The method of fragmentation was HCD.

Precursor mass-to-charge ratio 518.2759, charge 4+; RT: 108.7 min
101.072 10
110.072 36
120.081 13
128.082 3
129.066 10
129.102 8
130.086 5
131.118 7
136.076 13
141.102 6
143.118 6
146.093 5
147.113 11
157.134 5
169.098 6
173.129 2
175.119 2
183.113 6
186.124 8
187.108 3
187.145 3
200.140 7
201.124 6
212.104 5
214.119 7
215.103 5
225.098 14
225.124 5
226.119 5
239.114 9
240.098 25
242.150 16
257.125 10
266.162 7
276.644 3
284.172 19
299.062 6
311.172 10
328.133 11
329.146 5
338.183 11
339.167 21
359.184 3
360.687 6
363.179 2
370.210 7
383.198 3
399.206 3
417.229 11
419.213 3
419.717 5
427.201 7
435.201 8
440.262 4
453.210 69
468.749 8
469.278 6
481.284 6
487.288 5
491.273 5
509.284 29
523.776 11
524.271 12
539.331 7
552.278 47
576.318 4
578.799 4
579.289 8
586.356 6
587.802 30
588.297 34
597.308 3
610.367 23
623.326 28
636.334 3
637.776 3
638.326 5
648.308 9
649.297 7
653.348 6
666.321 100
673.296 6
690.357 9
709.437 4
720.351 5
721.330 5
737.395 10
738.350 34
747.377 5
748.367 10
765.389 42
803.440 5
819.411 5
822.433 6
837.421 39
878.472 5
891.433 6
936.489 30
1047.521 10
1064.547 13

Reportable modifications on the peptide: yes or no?
No, nothing to report.

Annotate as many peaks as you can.
101.072 (imm. Q), 110.072 (imm. H), 129.102 (y1-18), 130.086 (y1-17), 147.113 (y1), 173.129 (int SL-28), 183.113 (int SL-18), 186.124 (int VN-28), 187.108 (int DV-28), 201.124 (int SL), 212.104 (int NP), 214.119 (int VN), 215.103 (int DV), 225.098 (b2), 226.119 (int PQ), 242.150 (int IQ), 257.125 (int QQ), 266.162 (y2-18), 276.644 (b5(2+)), 284.172 (y2), 329.146 (int DVN), 338.183 (b3), 363.179 (int PQH), 370.210 (int IQQ), 383.198 (b7(2+)), 419.213 (y7(2+)), 435.201 (b4-18), 453.210 (b4), 468.749 (y8(2+)), 469.278 (int VIQQ), 491.273 (y4-18), 509.284 (y4), 523.776 (y9-18(2+)), 552.278 (b5), 587.802 (y10-18(2+)), 588.297 (y10-17(2+)), 623.326 (y5), 638.326 (a6), 648.308 (b6-18), 649.297 (b6-17), 653.348 (y11(2+)), 666.321 (b6), 721.330 (y6-17), 737.395 (a7), 738.350 (y6), 747.377 (b7-18), 748.367 (b7-17), 765.389 (b7), 819.411 (y7-18), 837.421 (y7), 878.472 (b8), 936.489 (y8), 1047.521 (y9-17), 1064.547 (y9)

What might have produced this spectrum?
HSLDVNVIQQVVDNPQHK, firm, 99%